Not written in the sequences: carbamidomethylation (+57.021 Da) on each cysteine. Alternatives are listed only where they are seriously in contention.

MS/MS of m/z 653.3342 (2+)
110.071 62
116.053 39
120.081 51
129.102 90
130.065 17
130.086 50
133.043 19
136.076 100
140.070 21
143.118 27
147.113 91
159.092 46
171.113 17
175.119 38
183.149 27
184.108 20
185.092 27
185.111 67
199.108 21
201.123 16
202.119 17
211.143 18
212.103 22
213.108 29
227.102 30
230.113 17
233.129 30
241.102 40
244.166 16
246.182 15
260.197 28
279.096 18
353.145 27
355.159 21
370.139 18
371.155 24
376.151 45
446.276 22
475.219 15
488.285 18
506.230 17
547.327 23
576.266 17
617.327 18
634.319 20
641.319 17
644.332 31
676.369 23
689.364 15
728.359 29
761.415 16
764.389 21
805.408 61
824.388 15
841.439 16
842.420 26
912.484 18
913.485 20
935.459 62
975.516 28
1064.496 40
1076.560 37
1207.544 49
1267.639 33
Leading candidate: QTTGIEETWLK [very strong, 99%]
Modifications: none; Chemical formula: C58H92N14O20; Monoisotopic mass: 1304.6612 Da; Cleavages seen: 8 of 10; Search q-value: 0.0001; From protein: DNA excision repair protein ERCC-6-like (Ercc6l, Q8BHK9); Species: Mus musculus; Residues whose order the peaks leave open: Q1-T2, G4-I5
Ions assigned:
y1-H2O 129.102
y1-NH3 130.086
y1 147.113
W immonium 159.092
a2 202.119
b2-H2O 212.103
b2 230.113
y2 260.197
b4-NH3 371.155
y3 446.276
y4 547.327
parent-H2O++ 644.332
y5 676.369
y6 805.408
y8 975.516
y9 1076.560

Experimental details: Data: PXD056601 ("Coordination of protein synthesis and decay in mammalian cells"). Sample organism: Mus musculus. Digestion: trypsin. Fragmentation by HCD; spectra measured on Orbitrap Exploris 480.